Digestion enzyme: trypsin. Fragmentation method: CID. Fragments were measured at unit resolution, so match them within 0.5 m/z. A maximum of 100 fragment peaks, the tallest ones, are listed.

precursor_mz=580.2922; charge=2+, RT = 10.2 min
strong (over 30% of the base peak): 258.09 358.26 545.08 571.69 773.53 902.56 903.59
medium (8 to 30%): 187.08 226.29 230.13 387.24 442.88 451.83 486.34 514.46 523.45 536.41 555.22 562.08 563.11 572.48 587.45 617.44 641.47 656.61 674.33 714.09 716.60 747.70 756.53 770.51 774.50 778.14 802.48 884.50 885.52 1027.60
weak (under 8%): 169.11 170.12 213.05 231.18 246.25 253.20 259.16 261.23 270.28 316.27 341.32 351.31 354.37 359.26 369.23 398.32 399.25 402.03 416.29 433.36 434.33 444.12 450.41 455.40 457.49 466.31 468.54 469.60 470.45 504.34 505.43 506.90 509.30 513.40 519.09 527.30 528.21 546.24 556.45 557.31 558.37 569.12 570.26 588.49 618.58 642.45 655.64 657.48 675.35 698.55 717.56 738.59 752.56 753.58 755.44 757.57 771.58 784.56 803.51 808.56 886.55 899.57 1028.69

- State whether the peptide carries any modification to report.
  No.

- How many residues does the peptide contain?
  The peptide is 10 residues long.

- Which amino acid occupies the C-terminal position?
  Asparagine, i.e. N.

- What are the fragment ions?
  261.23 = y(2); 358.26 = y(3); 486.34 = y(4); 587.45 = y(5); 773.53 = y(7); 902.56 = y(8); 451.83 = y(8)(2+); 545.08 = y(9)(2+); 258.09 = b(2); 387.24 = b(3); 674.33 = b(6); 802.48 = b(7); 899.57 = b(8); 1027.60 = b(9); 514.46 = b(9)(2+); 755.44 = y(7)-H2O; 884.50 = y(8)-H2O; 442.88 = y(8)-H2O(2+); 369.23 = b(3)-H2O; 555.22 = b(5)-H2O; 230.13 = a(2); 416.29 = a(4); 571.69 = prec-H2O(2+); 588.49 = y(5) isotope; 675.35 = b(6) isotope; 774.50 = y(7) isotope; 803.51 = b(7) isotope; 903.59 = y(8) isotope; 1028.69 = b(9) isotope

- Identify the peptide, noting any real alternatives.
  AWEGETKPKN [high]

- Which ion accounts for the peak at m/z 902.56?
  Peak m/z 902.56 -> y(8): the last 8 residues (EGETKPKN), charge 1+.

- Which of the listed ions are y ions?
  y2, y3, y4, y5, y7, y8 and y9.

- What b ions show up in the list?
  b2, b3, b6, b7, b8 and b9.